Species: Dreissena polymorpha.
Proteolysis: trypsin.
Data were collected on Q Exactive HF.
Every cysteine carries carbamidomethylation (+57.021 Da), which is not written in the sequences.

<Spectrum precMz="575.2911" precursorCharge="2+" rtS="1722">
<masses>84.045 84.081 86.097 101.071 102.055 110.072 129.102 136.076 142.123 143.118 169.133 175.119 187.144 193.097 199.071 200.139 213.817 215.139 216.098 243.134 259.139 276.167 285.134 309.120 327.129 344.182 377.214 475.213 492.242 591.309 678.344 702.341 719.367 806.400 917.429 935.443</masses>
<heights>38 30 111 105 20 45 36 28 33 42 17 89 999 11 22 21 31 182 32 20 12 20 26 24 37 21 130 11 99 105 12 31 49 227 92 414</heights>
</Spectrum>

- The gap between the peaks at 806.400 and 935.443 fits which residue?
  Observed 129.043, residue mass 129.043, matched to glutamate (E).

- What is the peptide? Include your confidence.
  TIESQVDTTR
Chance of being right: 99%
Close rivals: none

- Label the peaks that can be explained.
  187.144 is a2, 935.443 is y8, 806.400 is y7, 215.139 is b2, 377.214 is y3, 86.097 is Imm-L/I, 101.071 is Imm-Q, 591.309 is y5, 492.242 is y4, 917.429 is y8-18, 175.119 is y1, 719.367 is y6, 84.045 is Imm-E-18, 216.098 is int(SQ), 702.341 is y6-17, 344.182 is b3, 276.167 is y2, 102.055 is Imm-E, 243.134 is int(IE), 259.139 is y2-17, 475.213 is y4-17